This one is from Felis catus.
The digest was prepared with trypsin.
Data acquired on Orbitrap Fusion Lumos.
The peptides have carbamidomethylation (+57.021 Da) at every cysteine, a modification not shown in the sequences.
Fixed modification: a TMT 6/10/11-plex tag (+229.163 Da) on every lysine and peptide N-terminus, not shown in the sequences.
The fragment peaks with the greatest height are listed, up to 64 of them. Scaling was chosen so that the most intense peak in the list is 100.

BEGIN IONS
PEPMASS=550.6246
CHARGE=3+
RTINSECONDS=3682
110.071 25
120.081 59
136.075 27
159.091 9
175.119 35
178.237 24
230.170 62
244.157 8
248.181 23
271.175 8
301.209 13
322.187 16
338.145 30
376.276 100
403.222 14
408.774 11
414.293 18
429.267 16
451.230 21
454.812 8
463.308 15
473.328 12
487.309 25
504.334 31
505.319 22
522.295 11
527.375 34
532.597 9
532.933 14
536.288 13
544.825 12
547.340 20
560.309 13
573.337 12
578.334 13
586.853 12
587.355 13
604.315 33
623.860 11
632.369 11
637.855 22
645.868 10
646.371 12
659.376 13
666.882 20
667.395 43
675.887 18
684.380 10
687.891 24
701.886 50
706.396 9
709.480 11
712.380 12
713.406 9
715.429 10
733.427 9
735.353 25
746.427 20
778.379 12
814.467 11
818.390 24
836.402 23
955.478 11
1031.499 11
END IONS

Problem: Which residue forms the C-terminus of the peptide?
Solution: K, lysine.

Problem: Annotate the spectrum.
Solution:
y1 +K: 376.28
y2 +Q: 504.33
y3 +Y: 667.40
y4 +F: 814.47
b1 +A: 301.21
b4 +SSE: 604.32
b5 +M: 735.35
b6 +T: 836.40
y2-NH3: 487.31
y2-NH3^2: 244.16
b6-H2O: 818.39
imm F: 120.08
imm Y: 136.08
tag ion: 230.17

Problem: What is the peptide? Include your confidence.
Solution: ASSEMTFYQK
Estimated confidence: 0.99

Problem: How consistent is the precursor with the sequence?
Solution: The calculated m/z equals 550.6252; accordingly, the error equals -1.0 ppm.

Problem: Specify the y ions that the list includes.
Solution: y1, y2, y3 and y4.